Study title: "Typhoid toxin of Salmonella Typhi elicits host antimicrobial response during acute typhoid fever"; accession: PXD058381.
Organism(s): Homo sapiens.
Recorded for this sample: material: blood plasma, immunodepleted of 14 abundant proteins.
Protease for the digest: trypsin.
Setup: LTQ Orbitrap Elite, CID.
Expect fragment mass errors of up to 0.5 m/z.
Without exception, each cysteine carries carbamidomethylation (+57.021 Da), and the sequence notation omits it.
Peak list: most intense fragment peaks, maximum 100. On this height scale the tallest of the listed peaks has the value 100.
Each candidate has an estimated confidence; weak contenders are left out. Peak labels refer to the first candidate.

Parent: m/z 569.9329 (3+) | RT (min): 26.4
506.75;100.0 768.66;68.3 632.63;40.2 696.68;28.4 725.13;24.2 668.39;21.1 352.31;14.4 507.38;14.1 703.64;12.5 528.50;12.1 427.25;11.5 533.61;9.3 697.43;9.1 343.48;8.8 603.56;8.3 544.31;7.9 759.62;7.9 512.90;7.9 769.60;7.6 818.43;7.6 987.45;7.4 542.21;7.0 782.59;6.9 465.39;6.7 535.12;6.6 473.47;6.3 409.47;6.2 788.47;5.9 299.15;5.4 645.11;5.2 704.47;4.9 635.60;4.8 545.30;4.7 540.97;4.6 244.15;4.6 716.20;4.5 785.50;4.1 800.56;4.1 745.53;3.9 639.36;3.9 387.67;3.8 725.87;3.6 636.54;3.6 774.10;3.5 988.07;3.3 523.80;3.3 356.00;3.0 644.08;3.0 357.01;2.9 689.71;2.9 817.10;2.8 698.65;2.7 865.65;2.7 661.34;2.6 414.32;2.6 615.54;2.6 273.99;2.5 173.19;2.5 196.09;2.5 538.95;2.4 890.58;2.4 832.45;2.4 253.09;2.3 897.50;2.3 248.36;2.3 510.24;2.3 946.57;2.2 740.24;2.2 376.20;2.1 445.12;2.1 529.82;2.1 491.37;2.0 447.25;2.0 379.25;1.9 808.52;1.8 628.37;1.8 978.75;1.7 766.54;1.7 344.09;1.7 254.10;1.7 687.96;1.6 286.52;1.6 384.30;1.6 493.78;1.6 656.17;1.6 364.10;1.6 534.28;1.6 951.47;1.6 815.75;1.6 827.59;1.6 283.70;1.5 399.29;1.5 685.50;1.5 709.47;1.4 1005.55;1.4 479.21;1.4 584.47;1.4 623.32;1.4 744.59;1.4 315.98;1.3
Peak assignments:
376.20 y3
491.37 y4
703.64 y6
352.31 y6++
818.43 y7
946.57 y8
632.63 y11++
696.68 y13++
725.13 y14++
768.66 y15++
173.19 b2
445.12 b6
506.75 y15-H2O+++
427.25 b6-H2O
704.47 y6 iso1
Rank 1: GDSGGAFAVQDPN(deam)DKTK [fairly confident, 95%]
Chemical formula: C71H110N20O29
Calculated monoisotopic mass: 1706.7748 Da
Precursor mass error: +1.2 ppm
Backbone bonds with an ion: 9 of 16
Order not shown by the fragments: G1-D2, G5-A6, F7-V9, P12-N13, K15-K17